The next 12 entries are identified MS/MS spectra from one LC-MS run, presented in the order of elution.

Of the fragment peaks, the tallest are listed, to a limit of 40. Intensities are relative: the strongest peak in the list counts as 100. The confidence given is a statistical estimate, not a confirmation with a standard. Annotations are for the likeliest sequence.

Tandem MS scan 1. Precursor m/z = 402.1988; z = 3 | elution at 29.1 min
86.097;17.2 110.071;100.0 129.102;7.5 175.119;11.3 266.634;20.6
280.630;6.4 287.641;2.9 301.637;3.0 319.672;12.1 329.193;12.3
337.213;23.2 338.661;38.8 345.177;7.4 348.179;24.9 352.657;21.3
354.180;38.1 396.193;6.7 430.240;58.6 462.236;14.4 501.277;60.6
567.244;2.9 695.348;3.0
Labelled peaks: 175.119 (y1 +R) | 329.193 (y3 +GP) | 430.240 (y4 +T) | 501.277 (y5 +A) | 319.672 (y6 2+ +H) | 695.348 (y7 +G) | 348.179 (y7 2+) | 462.236 (y9 2+ +DI) | 354.180 (y10 3+ +H) | 567.244 (b6) | 352.657 (b7 2+ +H) | 396.193 (precursor-H2O 3+) | 86.097 (immonium L/I) | 110.071 (immonium H)
Possible sequences:
- GSHDIGHATGPR 0.99
Calculated mass: 1203.5745 Da | Share of listed intensity explained: 78% | Taxon: Pseudomonas putida

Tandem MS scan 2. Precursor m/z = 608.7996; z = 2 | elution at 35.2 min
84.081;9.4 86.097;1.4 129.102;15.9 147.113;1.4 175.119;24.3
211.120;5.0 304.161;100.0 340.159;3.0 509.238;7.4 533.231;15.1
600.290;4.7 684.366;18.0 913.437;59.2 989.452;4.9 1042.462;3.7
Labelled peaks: 175.119 (y1 +R) | 304.161 (y2 +E) | 533.231 (y4 +ND) | 989.452 (y8) | 684.366 (b6) | 913.437 (b8 +ND) | 211.120 (b2-NH3) | 340.159 (b3-NH3) | 600.290 (precursor-NH3 2+) | 86.097 (immonium L/I)
Possible sequences:
- AREVIDNDER 0.90
Calculated mass: 1215.5844 Da | Share of listed intensity explained: 86% | Taxon: Pseudomonas putida

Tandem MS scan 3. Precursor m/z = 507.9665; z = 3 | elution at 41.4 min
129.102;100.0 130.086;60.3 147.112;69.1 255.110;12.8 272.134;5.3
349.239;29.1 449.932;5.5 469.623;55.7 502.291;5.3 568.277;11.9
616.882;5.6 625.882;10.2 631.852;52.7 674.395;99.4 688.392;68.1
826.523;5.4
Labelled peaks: 147.112 (y1 +K) | 349.239 (y6 2+) | 826.523 (y7 +E) | 625.882 (y12 2+) | 469.623 (y13 3+ +R) | 272.134 (b2 +DR) | 568.277 (b6) | 631.852 (b12 2+) | 688.392 (b13 2+ +I) | 129.102 (y1-H2O) | 130.086 (y1-NH3) | 616.882 (y12-H2O 2+) | 255.110 (b2-NH3) | 502.291 (precursor-NH3 3+)
Possible sequences:
- DRPAAGKEIRPAIK 0.90
Calculated mass: 1520.8787 Da | Share of listed intensity explained: 82% | Taxon: Pseudomonas putida

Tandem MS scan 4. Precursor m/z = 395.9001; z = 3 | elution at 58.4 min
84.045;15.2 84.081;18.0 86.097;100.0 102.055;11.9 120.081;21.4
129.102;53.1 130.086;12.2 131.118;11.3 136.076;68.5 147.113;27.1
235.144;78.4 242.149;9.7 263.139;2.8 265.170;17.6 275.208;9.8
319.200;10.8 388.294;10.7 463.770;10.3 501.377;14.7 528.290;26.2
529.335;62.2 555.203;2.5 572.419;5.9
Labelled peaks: 147.113 (y1 +K) | 275.208 (y2 +K) | 388.294 (y3 +L) | 501.377 (y4 +L) | 572.419 (y5 +A) | 242.149 (b2 +LQ) | 129.102 (y1-H2O) | 130.086 (y1-NH3) | 463.770 (y8-H2O 2+) | 528.290 (y9-NH3 2+) | 84.045 (immonium E-H2O) | 84.081 (immonium K-NH3) | 86.097 (immonium L/I) | 102.055 (immonium E)
Possible sequences:
- LQENEALLKK 0.99
Calculated mass: 1184.6765 Da | Share of listed intensity explained: 54% | Taxon: Pseudomonas putida

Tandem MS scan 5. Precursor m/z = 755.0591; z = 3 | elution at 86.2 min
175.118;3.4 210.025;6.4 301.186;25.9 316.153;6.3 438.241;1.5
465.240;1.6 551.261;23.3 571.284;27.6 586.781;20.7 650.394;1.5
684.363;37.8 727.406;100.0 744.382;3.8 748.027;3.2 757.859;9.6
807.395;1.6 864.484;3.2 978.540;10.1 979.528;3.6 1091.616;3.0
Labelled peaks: 301.186 (y3 +PGK) | 438.241 (y4 +H) | 650.394 (y6 +VL) | 864.484 (y8 +DV) | 978.540 (y9 +N) | 1091.616 (y10 +L) | 316.153 (b5 2+) | 744.382 (b6 +I) | 465.240 (b8 2+ +GQ) | 551.261 (b10 2+ +GD) | 586.781 (b11 2+ +A) | 757.859 (b14 2+ +LND) | 807.395 (b15 2+ +V)
Possible sequences:
- RHHEAIGQGDALNDVVLHPGK 0.99
Calculated mass: 2262.1618 Da | Share of listed intensity explained: 38% | Taxon: Pseudomonas putida

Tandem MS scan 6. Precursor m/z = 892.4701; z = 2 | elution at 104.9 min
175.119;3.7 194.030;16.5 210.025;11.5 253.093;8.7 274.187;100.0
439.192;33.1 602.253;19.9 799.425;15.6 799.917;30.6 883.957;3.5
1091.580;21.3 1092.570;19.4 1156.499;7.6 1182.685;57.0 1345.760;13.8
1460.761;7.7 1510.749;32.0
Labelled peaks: 175.119 (y1 +R) | 274.187 (y2 +V) | 1182.685 (y10) | 1345.760 (y11 +Y) | 1460.761 (y12 +D) | 799.425 (y13 2+ +H) | 439.192 (b4) | 602.253 (b5 +Y) | 1510.749 (b13) | 883.957 (precursor-NH3 2+) | 253.093 (internal-HD)
Possible sequences:
- VSHDYPDKQVLLDVR 0.90
Calculated mass: 1782.9264 Da | Share of listed intensity explained: 73% | Taxon: Pseudomonas putida

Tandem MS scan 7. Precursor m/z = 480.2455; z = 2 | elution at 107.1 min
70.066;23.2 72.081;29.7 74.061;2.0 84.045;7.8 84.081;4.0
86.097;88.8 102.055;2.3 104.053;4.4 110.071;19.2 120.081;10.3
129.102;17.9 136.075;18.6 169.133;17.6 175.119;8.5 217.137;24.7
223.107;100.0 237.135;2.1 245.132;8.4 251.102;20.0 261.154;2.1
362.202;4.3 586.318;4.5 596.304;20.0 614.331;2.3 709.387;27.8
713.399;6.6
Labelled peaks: 261.154 (y2 +NK) | 362.202 (y3 +T) | 596.304 (y5 +SF) | 709.387 (y6 +L) | 251.102 (b2 +SY) | 129.102 (y1-H2O) | 223.107 (a2) | 74.061 (immonium T) | 84.081 (immonium K-NH3) | 86.097 (immonium L/I) | 120.081 (immonium F) | 136.075 (immonium Y)
Possible sequences:
- SYLSFTNK 0.98
Calculated mass: 958.4760 Da | Share of listed intensity explained: 66% | Taxon: Pseudomonas putida

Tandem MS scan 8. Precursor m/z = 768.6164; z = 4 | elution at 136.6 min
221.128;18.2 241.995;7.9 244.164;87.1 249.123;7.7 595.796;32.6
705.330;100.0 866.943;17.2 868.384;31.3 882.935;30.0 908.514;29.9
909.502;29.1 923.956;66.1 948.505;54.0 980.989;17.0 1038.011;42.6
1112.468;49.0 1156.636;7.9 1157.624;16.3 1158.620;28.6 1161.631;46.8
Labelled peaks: 244.164 (y2 +PK) | 923.956 (y15 2+) | 1038.011 (y17 2+ +DL) | 705.330 (b6) | 868.384 (b7 +Y) | 1112.468 (b9 +ED)
Possible sequences:
- QRAFSDYEDLDDNYQKRPSAWIEPK 0.90
Calculated mass: 3070.4421 Da | Share of listed intensity explained: 52% | Taxon: Pseudomonas putida

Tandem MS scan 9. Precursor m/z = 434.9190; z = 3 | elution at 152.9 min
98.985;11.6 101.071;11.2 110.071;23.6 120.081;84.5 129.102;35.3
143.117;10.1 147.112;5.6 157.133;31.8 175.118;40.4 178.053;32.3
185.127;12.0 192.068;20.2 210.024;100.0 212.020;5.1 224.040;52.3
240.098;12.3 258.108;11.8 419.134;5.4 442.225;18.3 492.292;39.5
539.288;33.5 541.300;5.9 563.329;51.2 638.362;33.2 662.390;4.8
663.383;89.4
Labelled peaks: 147.112 (y1 +K) | 663.383 (y5) | 185.127 (b2 +AI) | 442.225 (b4 +EQ) | 541.300 (b5 +V) | 129.102 (y1-H2O) | 157.133 (a2) | 101.071 (immonium Q) | 120.081 (immonium F)
Possible sequences:
- AIEQVVFQQIK 0.98
Calculated mass: 1301.7343 Da | Share of listed intensity explained: 38% | Taxon: Pseudomonas putida
Likely also present: DRPGIVVAGIFR/3 at m/z 433.92, with 175.118 (y1) | 492.292 (y4) | 539.288 (b5) | 563.329 (y5) | 638.362 (b6)

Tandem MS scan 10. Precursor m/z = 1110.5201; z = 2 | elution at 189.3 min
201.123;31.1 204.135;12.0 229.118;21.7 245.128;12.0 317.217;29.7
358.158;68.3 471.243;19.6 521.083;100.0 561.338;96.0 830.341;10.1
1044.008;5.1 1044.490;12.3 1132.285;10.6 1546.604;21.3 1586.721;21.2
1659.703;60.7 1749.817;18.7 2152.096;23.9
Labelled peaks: 204.135 (y2 +GK) | 317.217 (y3 +I) | 561.338 (y5 +PF) | 1586.721 (y13) | 1749.817 (y14 +Y) | 229.118 (b2 +DI) | 358.158 (b3 +E) | 471.243 (b4 +L) | 1546.604 (b12) | 1659.703 (b13 +L) | 830.341 (b13 2+) | 1044.008 (y17-H2O 2+) | 1044.490 (y17-NH3 2+) | 201.123 (a2) | 245.128 (internal-PF)
Possible sequences:
- DIELYSMC[+57.0215]EHHMLPFIGK 0.90
Calculated mass: 2219.0214 Da | Share of listed intensity explained: 77% | Taxon: Pseudomonas putida

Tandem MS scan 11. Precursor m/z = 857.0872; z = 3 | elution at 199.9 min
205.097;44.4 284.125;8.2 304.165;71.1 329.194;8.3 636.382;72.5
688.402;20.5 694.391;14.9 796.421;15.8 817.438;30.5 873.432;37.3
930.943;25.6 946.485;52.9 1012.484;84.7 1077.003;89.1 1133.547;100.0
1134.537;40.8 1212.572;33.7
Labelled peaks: 688.402 (y6) | 817.438 (y7 +E) | 946.485 (y8 +E) | 873.432 (y15 2+) | 930.943 (y16 2+ +D) | 1012.484 (y17 2+ +Y) | 1077.003 (y18 2+ +E) | 1133.547 (y19 2+ +L) | 205.097 (b2 +FG) | 304.165 (b3 +V)
Possible sequences:
- FGVLEYDGRDEQTLEESIELAR 0.90
Calculated mass: 2568.2344 Da | Share of listed intensity explained: 74% | Taxon: Pseudomonas putida

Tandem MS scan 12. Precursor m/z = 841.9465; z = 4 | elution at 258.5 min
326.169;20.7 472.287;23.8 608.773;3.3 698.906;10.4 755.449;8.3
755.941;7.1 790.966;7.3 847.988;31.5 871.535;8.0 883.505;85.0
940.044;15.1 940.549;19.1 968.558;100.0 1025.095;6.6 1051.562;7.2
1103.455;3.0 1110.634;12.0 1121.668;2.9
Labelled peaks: 472.287 (y4) | 871.535 (y8) | 1121.668 (y10 +HL) | 698.906 (y12 2+ +FQ) | 755.449 (y13 2+ +L) | 790.966 (y14 2+ +A) | 847.988 (y15 2+ +N) | 883.505 (y16 2+ +A) | 940.044 (y17 2+ +I) | 968.558 (y18 2+ +G) | 1025.095 (y19 2+ +L) | 1110.634 (y21 2+ +GN) | 326.169 (internal-PID) | 940.549 (y17 2+ 13C)
Possible sequences:
- VNPIDFENSEGNLGIANALFQHLASKLPISR 0.90
Calculated mass: 3363.7575 Da | Share of listed intensity explained: 94% | Taxon: Pseudomonas putida

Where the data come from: Sample species: Pseudomonas putida KT2440. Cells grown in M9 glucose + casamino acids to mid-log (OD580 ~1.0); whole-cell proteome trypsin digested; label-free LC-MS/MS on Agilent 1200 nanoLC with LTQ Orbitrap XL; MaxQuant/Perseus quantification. Sample conditions: strain: PaW85 (KT2440 isogenic); material: whole cells; genotype: wild type; medium: M9 glucose + casamino acids; time: mid-log phase. Protease for the digest: trypsin. For these measurements the instrument was LTQ Orbitrap XL.